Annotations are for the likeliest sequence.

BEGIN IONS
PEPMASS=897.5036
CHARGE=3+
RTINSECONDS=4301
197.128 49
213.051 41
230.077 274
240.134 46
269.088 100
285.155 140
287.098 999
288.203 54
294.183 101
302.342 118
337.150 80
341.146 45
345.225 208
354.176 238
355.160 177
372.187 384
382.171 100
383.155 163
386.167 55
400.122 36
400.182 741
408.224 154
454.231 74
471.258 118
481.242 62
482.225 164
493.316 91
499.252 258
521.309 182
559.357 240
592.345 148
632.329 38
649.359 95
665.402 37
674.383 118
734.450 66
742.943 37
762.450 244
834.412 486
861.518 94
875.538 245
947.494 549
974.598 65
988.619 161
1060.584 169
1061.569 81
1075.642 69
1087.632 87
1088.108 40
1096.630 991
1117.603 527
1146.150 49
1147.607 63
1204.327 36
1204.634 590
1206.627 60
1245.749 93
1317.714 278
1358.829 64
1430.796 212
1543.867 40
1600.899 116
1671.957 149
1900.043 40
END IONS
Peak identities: 288.203 y2, 345.225 y3, 559.357 y5, 674.383 y6, 834.412 y7, 947.494 y8, 1060.584 y9, 1117.603 y10, 1204.634 y11, 1317.714 y12, 1430.796 y13, 1543.867 y14, 1600.899 y15, 1671.957 y16, 1096.630 y21(2+), 1146.150 y22(2+), 230.077 b2, 287.098 b3, 400.182 b4, 499.252 b5, 1147.607 b12, 1087.632 y21-H2O(2+), 1088.108 y21-NH3(2+), 213.051 b2-NH3, 269.088 b3-H2O, 382.171 b4-H2O, 383.155 b4-NH3, 481.242 b5-H2O, 482.225 b5-NH3, 372.187 a4, 471.258 a5, 197.128 int(VP), 285.155 int(NGI), 294.183 int(VPP), 408.224 int(PPVN), 521.309 int(PPVNI), 592.345 int(PPVNIA)
Peptide: DNGIVPPVNIAGILLSGIIC[+57.0215]DTIGLR
Match confidence: confident
Elemental formula: C119H204N32O36S; Monoisotopic mass: 2689.4837 Da; Explained intensity: 79%; Cleavages seen: 18 of 25; Protein: inorganic diphosphatase (QR46_0271, A0A132P034); Species: Giardia duodenalis; Neutral mass: 2689.489 Da; Order taken from the database: D1-N2, P6-I10, T22-I23, L25-R26

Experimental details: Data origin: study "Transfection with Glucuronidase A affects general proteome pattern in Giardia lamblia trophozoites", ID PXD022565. The sample material stems from Giardia duodenalis assemblage B. Sample details: strain: WBC6; material: trophozoites; genotype: wild type (untransfected); medium: modified TYI-S-33. Digestion enzyme: trypsin. Mass spectrometer: Q Exactive HF. Fragmentation method: HCD.